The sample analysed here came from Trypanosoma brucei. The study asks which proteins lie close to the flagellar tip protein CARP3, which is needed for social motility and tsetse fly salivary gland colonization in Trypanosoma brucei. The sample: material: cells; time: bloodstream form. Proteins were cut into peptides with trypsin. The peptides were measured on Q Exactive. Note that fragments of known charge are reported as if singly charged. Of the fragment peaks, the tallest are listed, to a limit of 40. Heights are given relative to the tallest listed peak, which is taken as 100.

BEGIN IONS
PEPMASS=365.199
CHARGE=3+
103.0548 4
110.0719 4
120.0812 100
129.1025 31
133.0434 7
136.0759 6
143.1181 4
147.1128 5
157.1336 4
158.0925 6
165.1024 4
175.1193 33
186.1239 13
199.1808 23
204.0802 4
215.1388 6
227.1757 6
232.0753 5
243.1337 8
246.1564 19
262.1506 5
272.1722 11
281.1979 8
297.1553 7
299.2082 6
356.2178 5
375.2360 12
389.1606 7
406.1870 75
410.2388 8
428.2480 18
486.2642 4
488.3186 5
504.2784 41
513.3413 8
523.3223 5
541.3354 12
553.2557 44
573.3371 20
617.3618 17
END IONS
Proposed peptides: {"GKIEIFC[Carbamidomethyl]AR": "99%"}
Mods: carbamidomethylation on C7
Monoisotopic mass: 1092.5750 Da
Explained intensity: 65%
Backbone bonds with an ion: 7 of 8
Protein match: Uncharacterized protein (Tb08.26A17.60, Q57XG1)
Protein positions: 171-179
Organism: Trypanosoma brucei
Observed mass: 1092.575 Da
Order not fixed by the main ion series: G1-K2
Annotation:
imm F: 120.0812
y3: 406.1870
y4: 553.2557
y1: 175.1193
y2: 246.1564
b4: 428.2480
b2: 186.1239
b5: 541.3354
b3-H2O: 281.1979
b4-H2O: 410.2388
int. IE: 243.1337
a5: 513.3413
imm C(cam): 133.0434
y3-NH3: 389.1606
int. IE-CO: 215.1388
y1-NH3: 158.0925
b3: 299.2082
b5-H2O: 523.3223
int. IEI: 356.2178
int. C[Carbamidomethyl]A: 232.0753
int. C[Carbamidomethyl]A-CO: 204.0802